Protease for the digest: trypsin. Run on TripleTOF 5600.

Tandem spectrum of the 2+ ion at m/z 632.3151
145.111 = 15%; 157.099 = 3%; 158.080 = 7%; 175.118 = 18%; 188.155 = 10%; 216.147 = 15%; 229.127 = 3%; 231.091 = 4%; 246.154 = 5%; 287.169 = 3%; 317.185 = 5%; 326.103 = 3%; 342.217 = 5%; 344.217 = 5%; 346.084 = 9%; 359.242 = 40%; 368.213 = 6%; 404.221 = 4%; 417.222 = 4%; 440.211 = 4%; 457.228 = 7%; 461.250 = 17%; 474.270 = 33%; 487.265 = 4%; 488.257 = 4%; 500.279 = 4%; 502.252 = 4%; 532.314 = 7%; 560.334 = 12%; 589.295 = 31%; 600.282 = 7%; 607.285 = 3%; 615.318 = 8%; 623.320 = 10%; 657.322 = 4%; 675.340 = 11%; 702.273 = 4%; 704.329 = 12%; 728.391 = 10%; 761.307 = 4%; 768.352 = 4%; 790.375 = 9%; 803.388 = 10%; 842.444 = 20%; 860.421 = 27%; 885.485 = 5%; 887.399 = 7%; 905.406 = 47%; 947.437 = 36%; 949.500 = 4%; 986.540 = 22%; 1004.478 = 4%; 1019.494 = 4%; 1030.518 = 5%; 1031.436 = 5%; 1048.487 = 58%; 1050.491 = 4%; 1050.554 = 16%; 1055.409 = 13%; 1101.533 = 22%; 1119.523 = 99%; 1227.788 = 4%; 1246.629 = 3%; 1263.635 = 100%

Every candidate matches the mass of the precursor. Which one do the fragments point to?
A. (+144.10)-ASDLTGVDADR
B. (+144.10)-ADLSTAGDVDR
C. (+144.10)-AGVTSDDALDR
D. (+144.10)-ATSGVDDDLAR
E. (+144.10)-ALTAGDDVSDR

D; (+144.10)-ATSGVDDDLAR.

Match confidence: 0.99
Peaks accounted for:
ion	m/z
y1 +R	175.118
y2 +A	246.154
y3 +L	359.242
y4 +D	474.270
y5 +D	589.295
y6 +D	704.329
y7 +V	803.388
y8 +G	860.421
y9 +S	947.437
y10 +T	1048.487
b1 +(+144.10)-A	216.147
b3 +TS	404.221
b4 +G	461.250
b6 +VD	675.340
b7 +D	790.375
b8 +D	905.406
y2-NH3	229.127
y3-NH3	342.217
b6-H2O	657.322
b8-H2O	887.399
a1	188.155
parent-H2O^2+	623.320
parent	1263.635
internal GV	157.099
tag ion	145.111